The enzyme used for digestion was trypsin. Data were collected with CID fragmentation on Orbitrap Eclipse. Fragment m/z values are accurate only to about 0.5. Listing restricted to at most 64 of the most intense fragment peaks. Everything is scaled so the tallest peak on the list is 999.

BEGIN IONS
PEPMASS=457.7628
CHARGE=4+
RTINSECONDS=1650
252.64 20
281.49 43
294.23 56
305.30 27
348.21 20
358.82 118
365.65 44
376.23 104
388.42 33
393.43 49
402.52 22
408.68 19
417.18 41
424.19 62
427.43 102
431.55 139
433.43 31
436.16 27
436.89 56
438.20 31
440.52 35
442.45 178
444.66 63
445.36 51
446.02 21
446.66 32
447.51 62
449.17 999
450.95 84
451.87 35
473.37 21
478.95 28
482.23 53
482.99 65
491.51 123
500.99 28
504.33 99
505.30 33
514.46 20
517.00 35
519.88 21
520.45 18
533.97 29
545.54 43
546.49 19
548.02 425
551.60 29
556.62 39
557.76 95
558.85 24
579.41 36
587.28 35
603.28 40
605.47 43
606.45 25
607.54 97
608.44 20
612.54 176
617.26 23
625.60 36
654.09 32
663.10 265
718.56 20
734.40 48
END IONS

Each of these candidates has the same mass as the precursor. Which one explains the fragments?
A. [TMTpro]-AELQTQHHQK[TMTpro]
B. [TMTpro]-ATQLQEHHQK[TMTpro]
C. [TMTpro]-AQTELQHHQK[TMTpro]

Choice C, [TMTpro]-AQTELQHHQK[TMTpro].

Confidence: 0.99
Fragment matches:
- 548.02: y6(2+)
- 663.10: y8(2+)
- 442.45: y8(3+)
- 612.54: y7(2+)
- 491.51: y5(2+)
- 358.82: y3(2+)
- 376.23: b1
- 427.43: y4(2+)
- 504.33: b2
- 734.40: b4
- 605.47: b3
- 579.41: y2
- 505.30: b2 isotope